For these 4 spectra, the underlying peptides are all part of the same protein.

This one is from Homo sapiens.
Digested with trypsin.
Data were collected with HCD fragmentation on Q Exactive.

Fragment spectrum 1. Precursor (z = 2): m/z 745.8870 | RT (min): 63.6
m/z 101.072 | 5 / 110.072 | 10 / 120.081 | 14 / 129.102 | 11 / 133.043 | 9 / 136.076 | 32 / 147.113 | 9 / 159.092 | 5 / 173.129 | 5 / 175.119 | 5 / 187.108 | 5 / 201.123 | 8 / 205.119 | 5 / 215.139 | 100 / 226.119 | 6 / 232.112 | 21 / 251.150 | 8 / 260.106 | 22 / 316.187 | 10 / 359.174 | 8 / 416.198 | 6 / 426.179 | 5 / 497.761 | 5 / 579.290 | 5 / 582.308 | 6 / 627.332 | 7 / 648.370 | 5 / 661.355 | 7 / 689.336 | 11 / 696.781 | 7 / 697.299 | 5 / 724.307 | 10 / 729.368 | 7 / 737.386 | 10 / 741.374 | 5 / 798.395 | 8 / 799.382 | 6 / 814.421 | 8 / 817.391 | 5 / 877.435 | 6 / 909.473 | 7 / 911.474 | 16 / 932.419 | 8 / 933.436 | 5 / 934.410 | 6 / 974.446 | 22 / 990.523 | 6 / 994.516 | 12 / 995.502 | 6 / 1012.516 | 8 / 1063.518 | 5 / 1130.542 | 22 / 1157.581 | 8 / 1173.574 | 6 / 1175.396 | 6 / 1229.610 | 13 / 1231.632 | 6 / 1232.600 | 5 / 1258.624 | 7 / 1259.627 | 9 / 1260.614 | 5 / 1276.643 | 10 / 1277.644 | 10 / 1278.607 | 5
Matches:
#1 HNVYINGITYTPV, 0.99
Identified fragments: y2 = 215.14, imm. Y = 136.08, b8 = 911.47, b9-18 = 994.52, y3 = 316.19, b11 13C = 1277.64, b11 = 1276.64, imm. H = 110.07, prec-17^2 = 737.39, b11-17 = 1259.63, b9 = 1012.52, b7 = 798.40, b10-18 = 1157.58, b5 = 627.33, b11-18 = 1258.62, b9-17 = 995.50, b9-18^2 = 497.76, b6 = 741.37, b10-18^2 = 579.29

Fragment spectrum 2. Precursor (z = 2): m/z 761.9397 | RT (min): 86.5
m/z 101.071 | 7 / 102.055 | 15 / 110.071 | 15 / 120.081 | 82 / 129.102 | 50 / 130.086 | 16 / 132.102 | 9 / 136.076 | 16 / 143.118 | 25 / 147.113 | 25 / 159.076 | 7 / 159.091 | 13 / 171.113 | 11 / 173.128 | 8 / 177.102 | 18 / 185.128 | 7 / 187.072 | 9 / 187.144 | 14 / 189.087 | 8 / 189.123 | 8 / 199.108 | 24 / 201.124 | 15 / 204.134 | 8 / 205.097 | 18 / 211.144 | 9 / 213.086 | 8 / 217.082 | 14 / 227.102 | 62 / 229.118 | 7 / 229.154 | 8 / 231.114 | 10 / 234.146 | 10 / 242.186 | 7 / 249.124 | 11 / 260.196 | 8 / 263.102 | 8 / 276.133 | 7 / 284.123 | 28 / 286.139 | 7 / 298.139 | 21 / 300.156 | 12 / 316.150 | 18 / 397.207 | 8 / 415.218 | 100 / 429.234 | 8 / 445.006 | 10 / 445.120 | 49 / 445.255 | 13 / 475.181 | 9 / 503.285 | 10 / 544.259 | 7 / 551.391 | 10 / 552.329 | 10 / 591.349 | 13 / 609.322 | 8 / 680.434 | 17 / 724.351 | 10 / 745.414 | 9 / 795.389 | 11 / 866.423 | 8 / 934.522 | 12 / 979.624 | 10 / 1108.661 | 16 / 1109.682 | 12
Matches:
#1 DTVIKPLLVEPEGL, 0.99
Identified fragments: y4 = 415.22, PEG internal = 284.12, b3-18 = 298.14, b3 = 316.15, b10 = 1108.66, imm. E = 102.06, b2 = 217.08, y3-18 = 300.16, y2-18 = 171.11, b9 = 979.62, y1 = 132.10, b4 = 429.23, y2 = 189.12, a2 = 189.09, y4-18 = 397.21, y5 = 544.26

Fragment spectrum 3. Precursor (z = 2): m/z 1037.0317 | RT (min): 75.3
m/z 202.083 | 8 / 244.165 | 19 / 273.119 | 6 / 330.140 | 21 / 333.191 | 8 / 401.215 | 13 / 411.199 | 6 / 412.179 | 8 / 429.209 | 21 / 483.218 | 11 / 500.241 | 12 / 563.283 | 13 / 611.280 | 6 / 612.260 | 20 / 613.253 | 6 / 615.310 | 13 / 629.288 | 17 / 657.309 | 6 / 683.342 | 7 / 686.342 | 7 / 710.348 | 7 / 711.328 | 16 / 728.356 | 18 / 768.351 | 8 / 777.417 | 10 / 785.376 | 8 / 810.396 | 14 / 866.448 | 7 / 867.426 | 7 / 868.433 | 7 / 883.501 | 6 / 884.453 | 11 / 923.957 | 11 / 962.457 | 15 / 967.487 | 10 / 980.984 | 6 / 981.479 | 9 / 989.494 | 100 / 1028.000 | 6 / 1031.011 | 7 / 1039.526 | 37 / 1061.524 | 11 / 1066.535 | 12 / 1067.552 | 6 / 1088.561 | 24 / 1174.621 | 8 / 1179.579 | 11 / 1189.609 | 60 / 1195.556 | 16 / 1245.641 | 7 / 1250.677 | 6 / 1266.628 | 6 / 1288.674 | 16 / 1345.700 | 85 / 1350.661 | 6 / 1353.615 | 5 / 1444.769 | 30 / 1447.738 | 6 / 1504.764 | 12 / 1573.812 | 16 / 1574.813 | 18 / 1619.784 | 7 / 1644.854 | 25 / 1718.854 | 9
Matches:
#1 NSAGVAEVGVTVPDTITEWK, 0.99
Identified fragments: y8 = 989.49, y12 = 1345.70, y10 = 1189.61, y13 = 1444.77, y15 = 1644.85, y9 = 1088.56, b4 = 330.14, b5 = 429.21, b7-17 = 612.26, b8 = 728.36, y14 13C = 1574.81, b7 = 629.29, y11 = 1288.67, y14 = 1573.81, b8-17 = 711.33, a5 = 401.22, y4 = 563.28, b6 = 500.24, b6-17 = 483.22, b10 = 884.45, b11-18 = 967.49, y6 = 777.42, y2 = 333.19, b9 = 785.38, b9-17 = 768.35, b2 = 202.08, b5-17 = 412.18, b10-17 13C = 868.43, b8-18 = 710.35, b10-17 = 867.43, b7-18 = 611.28, b3 = 273.12, PDTITE internal = 657.31, b5-18 = 411.20

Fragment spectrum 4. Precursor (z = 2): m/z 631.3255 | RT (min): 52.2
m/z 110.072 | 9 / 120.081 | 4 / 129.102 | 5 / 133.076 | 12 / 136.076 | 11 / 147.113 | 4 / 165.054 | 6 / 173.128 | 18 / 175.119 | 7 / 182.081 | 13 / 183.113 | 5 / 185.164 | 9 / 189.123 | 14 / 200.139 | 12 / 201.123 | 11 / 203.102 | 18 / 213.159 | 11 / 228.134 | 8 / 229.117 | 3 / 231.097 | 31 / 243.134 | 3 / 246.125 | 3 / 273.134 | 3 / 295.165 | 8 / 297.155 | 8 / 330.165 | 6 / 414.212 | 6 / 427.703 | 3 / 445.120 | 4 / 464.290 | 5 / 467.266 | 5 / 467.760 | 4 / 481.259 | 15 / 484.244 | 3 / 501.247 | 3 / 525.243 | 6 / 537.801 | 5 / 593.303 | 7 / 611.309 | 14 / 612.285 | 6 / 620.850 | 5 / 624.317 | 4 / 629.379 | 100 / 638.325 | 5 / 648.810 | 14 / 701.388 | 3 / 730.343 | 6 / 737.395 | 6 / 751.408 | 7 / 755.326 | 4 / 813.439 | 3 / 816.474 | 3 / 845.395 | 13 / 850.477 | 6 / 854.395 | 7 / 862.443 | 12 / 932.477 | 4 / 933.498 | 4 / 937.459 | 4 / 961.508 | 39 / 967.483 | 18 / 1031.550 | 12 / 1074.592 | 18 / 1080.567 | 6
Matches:
#1 TEVSSNHVLIY, 0.99
Identified fragments: b2 = 231.10, b9 = 967.48, a2 = 203.10, y1 = 182.08, y9 = 1031.55, imm. Y = 136.08, imm. H = 110.07, y2 = 295.17, b8 = 854.40, b10 = 1080.57, b3 = 330.17, y8 = 932.48, b7 = 755.33, b9^2 = 484.24, b8^2 = 427.70

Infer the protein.
Alpha-2-macroglobulin (A2M, P01023).

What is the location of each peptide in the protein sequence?
HNVYINGITYTPV (646-658), NSAGVAEVGVTVPDTITEWK (747-766), DTVIKPLLVEPEGL (897-910), TEVSSNHVLIY (1408-1418).

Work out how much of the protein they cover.
Sequence coverage is 4% (58 of 1474 residues).